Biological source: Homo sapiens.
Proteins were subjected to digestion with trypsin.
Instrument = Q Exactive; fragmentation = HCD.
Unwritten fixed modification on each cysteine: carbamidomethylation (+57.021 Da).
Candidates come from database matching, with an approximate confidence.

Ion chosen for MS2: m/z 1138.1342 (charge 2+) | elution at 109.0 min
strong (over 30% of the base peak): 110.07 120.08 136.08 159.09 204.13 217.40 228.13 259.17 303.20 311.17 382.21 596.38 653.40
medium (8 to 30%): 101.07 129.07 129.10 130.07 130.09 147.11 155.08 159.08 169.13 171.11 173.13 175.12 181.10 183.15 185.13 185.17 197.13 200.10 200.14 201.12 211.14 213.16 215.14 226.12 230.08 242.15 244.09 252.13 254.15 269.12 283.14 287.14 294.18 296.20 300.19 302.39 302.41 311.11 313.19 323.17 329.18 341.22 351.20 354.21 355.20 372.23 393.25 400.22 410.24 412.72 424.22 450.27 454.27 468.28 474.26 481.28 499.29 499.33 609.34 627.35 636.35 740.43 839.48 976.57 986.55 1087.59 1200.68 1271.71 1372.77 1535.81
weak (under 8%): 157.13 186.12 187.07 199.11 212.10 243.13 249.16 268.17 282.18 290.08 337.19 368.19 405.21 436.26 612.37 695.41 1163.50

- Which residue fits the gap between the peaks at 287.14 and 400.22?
  The gap is 113.08, which matches leucine or isoleucine (L/I), residue mass 113.08.

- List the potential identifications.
  AGASLVQLYTALTFWGPPVVGK
How sure: firm, 99%
Next best: none found

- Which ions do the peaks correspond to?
  101.07: a2, 120.08: immonium F, 129.07: b2, 129.10: y1-H2O, 130.09: y1-NH3, 136.08: immonium Y, 147.11: y1, 155.08: internal GP, 157.13: internal AL-CO, 159.08: internal AS, 159.09: immonium W, 169.13: internal PV-CO, 173.13: internal SL-CO, 185.13: internal AL, 185.17: internal LV-CO, 186.12: y2-H2O, 197.13: internal PV, 200.10: b3, 200.14: internal VQ-CO, 201.12: internal SL, 204.13: y2, 213.16: internal LV, 215.14: internal LT, 228.13: internal VQ, 242.15: internal QL, 252.13: internal GPP, 269.12: b4-H2O, 282.18: internal SLV-H2O, 287.14: b4, 294.18: internal PPV, 296.20: internal PVV, 300.19: internal SLV, 303.20: y3, 329.18: internal GASL, 341.22: internal LVQ, 351.20: internal GPPV, 372.23: a5, 382.21: b5-H2O, 393.25: internal PPVV, 400.22: b5, 405.21: internal QLY, 450.27: internal PPVVG, 481.28: b6-H2O, 499.29: b6, 499.33: y5, 596.38: y6, 609.34: b7-H2O, 627.35: b7, 653.40: y7, 740.43: b8, 839.48: y8, 986.55: y9, 1087.59: y10, 1200.68: y11, 1271.71: y12, 1372.77: y13, 1535.81: y14

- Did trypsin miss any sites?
  None present.

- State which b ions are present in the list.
  b2, b3, b4, b5, b6, b7 and b8.